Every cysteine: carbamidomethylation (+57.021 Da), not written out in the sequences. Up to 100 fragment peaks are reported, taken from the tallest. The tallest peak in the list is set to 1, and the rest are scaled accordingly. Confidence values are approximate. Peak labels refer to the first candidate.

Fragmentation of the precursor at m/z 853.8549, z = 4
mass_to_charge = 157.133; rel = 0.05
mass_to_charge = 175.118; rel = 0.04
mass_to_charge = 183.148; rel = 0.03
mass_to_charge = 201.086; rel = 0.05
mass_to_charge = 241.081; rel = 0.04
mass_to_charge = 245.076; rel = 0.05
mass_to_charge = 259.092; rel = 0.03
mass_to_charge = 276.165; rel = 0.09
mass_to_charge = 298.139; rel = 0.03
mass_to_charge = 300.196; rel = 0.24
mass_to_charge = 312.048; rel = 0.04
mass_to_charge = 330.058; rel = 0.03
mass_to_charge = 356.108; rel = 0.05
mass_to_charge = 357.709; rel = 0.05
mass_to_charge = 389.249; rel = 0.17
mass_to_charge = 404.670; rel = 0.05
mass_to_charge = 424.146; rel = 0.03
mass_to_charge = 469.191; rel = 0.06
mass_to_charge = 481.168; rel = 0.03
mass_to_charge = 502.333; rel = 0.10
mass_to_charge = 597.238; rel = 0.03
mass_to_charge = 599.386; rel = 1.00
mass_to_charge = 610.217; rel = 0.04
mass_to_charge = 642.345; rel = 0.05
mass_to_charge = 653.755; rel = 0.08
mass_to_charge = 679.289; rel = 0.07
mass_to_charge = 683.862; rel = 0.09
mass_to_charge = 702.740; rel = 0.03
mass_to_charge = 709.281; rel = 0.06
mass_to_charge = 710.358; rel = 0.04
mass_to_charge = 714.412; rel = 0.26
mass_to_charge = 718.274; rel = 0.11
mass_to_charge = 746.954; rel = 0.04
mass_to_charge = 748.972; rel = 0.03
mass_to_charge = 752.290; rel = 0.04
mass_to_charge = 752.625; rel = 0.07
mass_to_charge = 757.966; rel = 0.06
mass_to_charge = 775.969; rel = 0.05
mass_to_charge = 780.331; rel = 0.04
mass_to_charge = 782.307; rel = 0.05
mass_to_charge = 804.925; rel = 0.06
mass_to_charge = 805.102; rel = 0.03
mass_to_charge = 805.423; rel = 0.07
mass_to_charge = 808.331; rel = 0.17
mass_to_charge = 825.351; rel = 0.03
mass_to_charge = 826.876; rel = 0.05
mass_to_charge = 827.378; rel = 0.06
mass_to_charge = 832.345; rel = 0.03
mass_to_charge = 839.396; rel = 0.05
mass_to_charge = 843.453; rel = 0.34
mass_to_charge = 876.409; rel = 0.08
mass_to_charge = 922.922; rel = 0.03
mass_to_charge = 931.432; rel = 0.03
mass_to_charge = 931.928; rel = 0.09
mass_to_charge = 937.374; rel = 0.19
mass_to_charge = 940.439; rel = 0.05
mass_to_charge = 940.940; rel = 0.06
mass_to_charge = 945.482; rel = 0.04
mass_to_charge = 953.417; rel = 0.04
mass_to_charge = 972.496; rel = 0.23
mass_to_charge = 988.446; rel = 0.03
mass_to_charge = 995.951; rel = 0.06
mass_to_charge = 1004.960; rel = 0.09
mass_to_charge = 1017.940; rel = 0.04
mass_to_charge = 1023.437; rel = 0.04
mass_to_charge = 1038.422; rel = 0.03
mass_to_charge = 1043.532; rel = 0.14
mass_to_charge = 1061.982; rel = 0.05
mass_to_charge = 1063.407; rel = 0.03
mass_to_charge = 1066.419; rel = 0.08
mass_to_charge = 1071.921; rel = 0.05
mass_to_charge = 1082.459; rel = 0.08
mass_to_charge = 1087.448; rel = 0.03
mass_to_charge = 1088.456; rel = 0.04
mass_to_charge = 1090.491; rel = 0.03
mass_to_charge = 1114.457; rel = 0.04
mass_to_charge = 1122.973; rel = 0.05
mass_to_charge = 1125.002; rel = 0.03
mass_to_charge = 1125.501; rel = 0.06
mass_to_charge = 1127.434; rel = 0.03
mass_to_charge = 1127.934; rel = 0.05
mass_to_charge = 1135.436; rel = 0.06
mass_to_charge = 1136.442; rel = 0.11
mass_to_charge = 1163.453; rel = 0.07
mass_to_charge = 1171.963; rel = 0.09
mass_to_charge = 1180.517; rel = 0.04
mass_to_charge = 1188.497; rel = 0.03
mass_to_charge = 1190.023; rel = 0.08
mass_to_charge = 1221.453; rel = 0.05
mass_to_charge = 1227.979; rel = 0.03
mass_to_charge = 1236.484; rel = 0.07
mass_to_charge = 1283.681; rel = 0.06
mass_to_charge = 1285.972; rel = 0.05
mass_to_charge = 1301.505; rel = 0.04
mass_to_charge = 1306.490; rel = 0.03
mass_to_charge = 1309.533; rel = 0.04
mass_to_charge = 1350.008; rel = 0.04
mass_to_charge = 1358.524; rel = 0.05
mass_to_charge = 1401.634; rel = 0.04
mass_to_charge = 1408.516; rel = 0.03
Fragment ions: 175.118 = y(1) +R, 276.165 = y(2) +T, 389.249 = y(3) +L, 502.333 = y(4) +L, 599.386 = y(5) +P, 300.196 = y(5)^2, 714.412 = y(6) +D, 357.709 = y(6)^2, 843.453 = y(7) +E, 972.496 = y(8) +E, 1043.532 = y(9) +A, 1401.634 = y(12) +NDE, 826.876 = y(14)^2 +NH, 876.409 = y(15)^2 +V, 940.439 = y(16)^2 +Q, 1004.960 = y(17)^2 +E, 1061.982 = y(18)^2 +N, 1090.491 = y(19)^2 +G, 1114.457 = y(28)^3, 679.289 = b(6), 808.331 = b(7) +E, 404.670 = b(7)^2, 937.374 = b(8) +E, 469.191 = b(8)^2, 1066.419 = b(9) +E, 702.740 = b(12)^2 +S[Phospho]GN, 1063.407 = b(18)^2, 931.432 = y(16)-H2O^2, 931.928 = y(16)-NH3^2, 995.951 = y(17)-H2O^2, 1125.002 = y(20)-H3PO4^2, 710.358 = b(7)-H3PO4, 839.396 = b(8)-H3PO4, 1135.436 = b(10)-H3PO4, 1306.490 = b(12)-H3PO4, 653.755 = b(12)-H3PO4^2, 718.274 = b(13)-H3PO4^2, 782.307 = b(14)-H3PO4^2, 1071.921 = b(19)-H3PO4^2, 1136.442 = b(20)-H3PO4^2, 1171.963 = b(21)-H3PO4^2, 1236.484 = b(22)-H3PO4^2, 1358.524 = b(24)-H3PO4^2, 157.133 = a(2), 780.331 = a(7), 1038.422 = a(9), 201.086 = internal EA, 241.081 = internal EE-H2O, 245.076 = internal DE, 259.092 = internal EE, 827.378 = y(14)^2 isotope, 940.940 = y(16)^2 isotope, 1125.501 = y(20)-H3PO4^2 isotope
Proposed peptide: AIRS[Phospho]GNEEES[Phospho]GNEQVNHNDEAEEDPLLTR
Match confidence: very high, 99%
Formula: C130H208N42O62P2 | Share of listed intensity explained: 72% | Precursor neutral mass: 3411.390 Da

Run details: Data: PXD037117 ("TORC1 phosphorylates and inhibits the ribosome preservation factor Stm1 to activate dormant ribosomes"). The study's record names Saccharomyces cerevisiae and Homo sapiens. Experimental condition: extract: phosphopeptides (Fe(III)-IMAC enrichment). Recorded on Orbitrap Fusion Lumos.